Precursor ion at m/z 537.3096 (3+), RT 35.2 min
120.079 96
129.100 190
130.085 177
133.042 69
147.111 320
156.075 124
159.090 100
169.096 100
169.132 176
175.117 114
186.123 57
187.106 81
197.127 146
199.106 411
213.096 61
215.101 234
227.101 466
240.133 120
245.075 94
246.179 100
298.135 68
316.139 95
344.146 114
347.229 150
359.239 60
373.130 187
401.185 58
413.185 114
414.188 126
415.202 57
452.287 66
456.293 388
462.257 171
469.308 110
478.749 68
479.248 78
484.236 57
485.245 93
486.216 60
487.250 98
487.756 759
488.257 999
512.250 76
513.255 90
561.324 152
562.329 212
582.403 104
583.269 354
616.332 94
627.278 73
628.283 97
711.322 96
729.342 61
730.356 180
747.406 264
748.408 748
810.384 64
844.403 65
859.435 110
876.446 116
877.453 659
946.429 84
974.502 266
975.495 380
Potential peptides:
1. AK[Carbamidomethyl]LVILANNC[Carbamidomethyl]PALR: 0.35
2. anything else: 0.65
Neutral mass: 1608.907 Da
Peak labels: 120.079 [b2-H2O++], 133.042 [imm. C(cam)], 175.117 [y1], 240.133 [b2-NH3], 359.239 [y3], 414.188 [y7-NH3++], 452.287 [b4-NH3], 456.293 [y4], 469.308 [b4], 582.403 [b5], 616.332 [y5], 730.356 [y6], 844.403 [y7]

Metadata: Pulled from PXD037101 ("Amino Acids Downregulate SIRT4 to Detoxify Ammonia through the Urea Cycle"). Sample source (organism): Mus musculus. Experimental condition: material: liver; extract: carbamyl-lysine peptide immunoenrichment. The peptides come from proteins digested with trypsin. How were the spectra acquired? On Orbitrap Fusion Lumos, using HCD.